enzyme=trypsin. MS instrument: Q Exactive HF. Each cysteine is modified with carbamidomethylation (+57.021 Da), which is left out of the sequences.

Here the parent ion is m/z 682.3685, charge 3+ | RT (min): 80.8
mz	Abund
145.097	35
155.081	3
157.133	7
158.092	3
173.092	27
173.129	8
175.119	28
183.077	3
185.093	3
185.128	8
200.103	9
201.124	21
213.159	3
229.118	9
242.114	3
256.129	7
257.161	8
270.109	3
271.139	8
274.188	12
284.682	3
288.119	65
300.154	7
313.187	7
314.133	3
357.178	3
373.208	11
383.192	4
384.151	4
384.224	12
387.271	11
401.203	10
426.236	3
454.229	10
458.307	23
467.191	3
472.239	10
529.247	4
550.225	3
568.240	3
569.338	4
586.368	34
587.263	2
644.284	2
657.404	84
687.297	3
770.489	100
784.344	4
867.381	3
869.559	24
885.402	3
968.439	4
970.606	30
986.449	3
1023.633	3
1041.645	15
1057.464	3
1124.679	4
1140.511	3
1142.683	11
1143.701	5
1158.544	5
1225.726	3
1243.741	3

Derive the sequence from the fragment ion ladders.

The precursor sits at m/z 682.3685 with charge 3+, so the neutral mass is 2044.084 Da.

y ladder, read from the C-terminal end, beginning with water plus a proton (19.018):
y1 175.119: +156.101 = R
y2 274.188: +99.069 = V
y3 387.271: +113.083 = L/I
y4 458.307: +71.036 = A
y5 586.368: +128.061 = Q
y6 657.404: +71.036 = A
y7 770.489: +113.085 = L/I
y8 869.559: +99.070 = V
y9 970.606: +101.047 = T
y10 1041.645: +71.039 = A
y11 1142.683: +101.038 = T
y12 1243.741: +101.058 = T
MH+ minus the last y ion: 801.35 = a gap (residues unknown)

b fragments, read from the N-terminus, starting with one proton (1.007):
b2 173.092: +172.085 = maybe A + T; order not shown
b3 288.119: +115.027 = D
b4 401.203: +113.084 = L/I
b5 472.239: +71.036 = A
b7 644.284: +172.045 = maybe D + G; order not shown

Given the precursor mass, the b ion at 644.284 and the y ion at 1243.741 break bonds that are 158.07 apart: maybe A + S, or G + T; order not shown

Together the steps give <gap 172.085>DLA<gap 172.045><gap 158.07>TTATVLAQALVR, with each open stretch written as its mass. I and L are not distinguished.

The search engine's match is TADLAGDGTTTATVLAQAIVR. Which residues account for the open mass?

TA weighs 172.085, for the gap of 172.085.
GD weighs 172.048, for the gap of 172.045.
GT weighs 158.069, for the gap of 158.07.
Whole peptide: calculated 2044.080 Da, measured 2044.084.

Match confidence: 99%
Marked peaks: a2 = 145.097 | b2-18 = 155.081 | int(LA-28) = 157.133 | y1-17 = 158.092 | b2 = 173.092 | int(TV-28) = 173.129 | y1 = 175.119 | int(LA) = 185.128 | int(AQ) = 200.103 | int(TV) = 201.124 | int(VL) = 213.159 | int(DL) = 229.118 | y2-17 = 257.161 | b3-18 = 270.109 | int(AQA) = 271.139 | y2 = 274.188 | b3 = 288.119 | int(ADL) = 300.154 | int(LAQ) = 313.187 | int(DLAG) = 357.178 | a4 = 373.208 | b4-18 = 383.192 | int(LAQA) = 384.224 | y3 = 387.271 | b4 = 401.203 | b5-18 = 454.229 | y4 = 458.307 | b5 = 472.239 | y5-17 = 569.338 | y5 = 586.368 | b7 = 644.284 | y6 = 657.404 | y7 = 770.489 | b9-18 = 784.344 | y8 = 869.559 | b10-18 = 885.402 | y9 = 970.606 | b11-18 = 986.449 | y10-18 = 1023.633 | y10 = 1041.645 | y11-18 = 1124.679 | y11 = 1142.683 | y12-18 = 1225.726 | y12 = 1243.741